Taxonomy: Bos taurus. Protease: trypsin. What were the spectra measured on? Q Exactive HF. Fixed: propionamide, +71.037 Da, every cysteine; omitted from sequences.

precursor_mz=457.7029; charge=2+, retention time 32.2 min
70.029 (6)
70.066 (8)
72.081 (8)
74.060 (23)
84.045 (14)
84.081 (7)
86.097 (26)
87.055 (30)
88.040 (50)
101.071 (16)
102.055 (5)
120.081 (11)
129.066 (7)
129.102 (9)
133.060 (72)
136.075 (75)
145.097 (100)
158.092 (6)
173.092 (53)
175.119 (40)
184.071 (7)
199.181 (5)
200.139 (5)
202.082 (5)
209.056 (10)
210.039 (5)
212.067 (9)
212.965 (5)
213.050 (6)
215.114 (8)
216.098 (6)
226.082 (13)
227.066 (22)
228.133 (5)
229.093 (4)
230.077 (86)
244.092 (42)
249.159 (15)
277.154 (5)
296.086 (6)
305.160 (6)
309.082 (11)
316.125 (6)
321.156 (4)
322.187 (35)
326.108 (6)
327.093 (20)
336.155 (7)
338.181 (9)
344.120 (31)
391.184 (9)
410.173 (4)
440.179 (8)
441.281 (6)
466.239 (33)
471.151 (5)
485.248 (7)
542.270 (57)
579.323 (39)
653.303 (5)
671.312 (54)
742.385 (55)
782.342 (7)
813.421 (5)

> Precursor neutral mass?
913.391 Da = 2 × (m/z − 1.00728).

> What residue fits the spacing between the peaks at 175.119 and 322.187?
Measured gap 147.068 versus residue mass 147.068: a match to phenylalanine (F).

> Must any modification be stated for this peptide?
Negative.

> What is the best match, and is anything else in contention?
DQEGYFR
Estimated probability: 99%

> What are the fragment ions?
| m/z | ion |
|---|---|
| 84.05 | imm. E-H2O |
| 88.04 | a(1) |
| 101.07 | imm. Q |
| 102.06 | imm. E |
| 120.08 | imm. F |
| 136.08 | imm. Y |
| 158.09 | y(1)-NH3 |
| 175.12 | y(1) |
| 216.10 | a(2) |
| 226.08 | b(2)-H2O |
| 227.07 | b(2)-NH3 |
| 244.09 | b(2) |
| 305.16 | y(2)-NH3 |
| 322.19 | y(2) |
| 391.18 | y(6)-H2O++ |
| 485.25 | y(3) |
| 542.27 | y(4) |
| 653.30 | y(5)-H2O |
| 671.31 | y(5) |
| 782.34 | y(6)-NH3 |
Probable second peptide in the scan: TAYLQYR, 2+, precursor 457.74. Ions: b(2) 173.09, b(3) 336.16, y(2) 338.18, y(3) 466.24, y(4) 579.32, y(5) 742.39, y(6) 813.42